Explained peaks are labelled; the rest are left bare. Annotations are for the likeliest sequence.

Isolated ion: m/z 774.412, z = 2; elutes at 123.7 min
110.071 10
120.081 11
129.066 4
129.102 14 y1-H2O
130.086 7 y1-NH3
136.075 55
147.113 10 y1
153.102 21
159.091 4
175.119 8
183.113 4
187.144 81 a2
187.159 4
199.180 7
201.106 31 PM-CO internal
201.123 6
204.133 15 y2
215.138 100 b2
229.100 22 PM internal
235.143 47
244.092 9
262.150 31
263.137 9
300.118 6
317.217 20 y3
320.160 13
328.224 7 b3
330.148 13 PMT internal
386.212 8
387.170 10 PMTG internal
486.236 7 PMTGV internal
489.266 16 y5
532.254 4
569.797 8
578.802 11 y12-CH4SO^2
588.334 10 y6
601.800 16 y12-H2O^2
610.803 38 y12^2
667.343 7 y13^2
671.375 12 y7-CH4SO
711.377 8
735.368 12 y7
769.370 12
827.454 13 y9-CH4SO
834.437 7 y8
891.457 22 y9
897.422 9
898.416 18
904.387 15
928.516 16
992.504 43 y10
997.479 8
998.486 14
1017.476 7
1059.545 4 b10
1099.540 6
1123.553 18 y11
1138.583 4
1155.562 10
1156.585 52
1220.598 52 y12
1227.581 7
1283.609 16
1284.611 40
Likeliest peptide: TLLPMTGVM[Oxidation]VGDIGK
Probability: 99%
Next best: n/a
PTMs: oxidation on M9
Calculated mass: 1546.8099 Da
Intensity explained: 55%
From protein: Peroxisomal acyl-coenzyme A oxidase 3 (Acox3, Q9EPL9)
Organism: Mus musculus
Measured neutral mass: 1546.809 Da
Order taken from the database: T1-L2, G11-D12

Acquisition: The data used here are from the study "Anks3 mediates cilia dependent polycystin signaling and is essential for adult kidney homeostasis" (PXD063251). Derived from Mus musculus. Conditions of this sample: strain: Pkd1 flox/flox; Pax8rtTA; TetOCre; material: primary kidney cell culture; extract: anti-Anks3 immunoprecipitate, 75 kDa gel band. Peptides were produced with trypsin as the protease. Mass spectrometer used: Q Exactive Plus.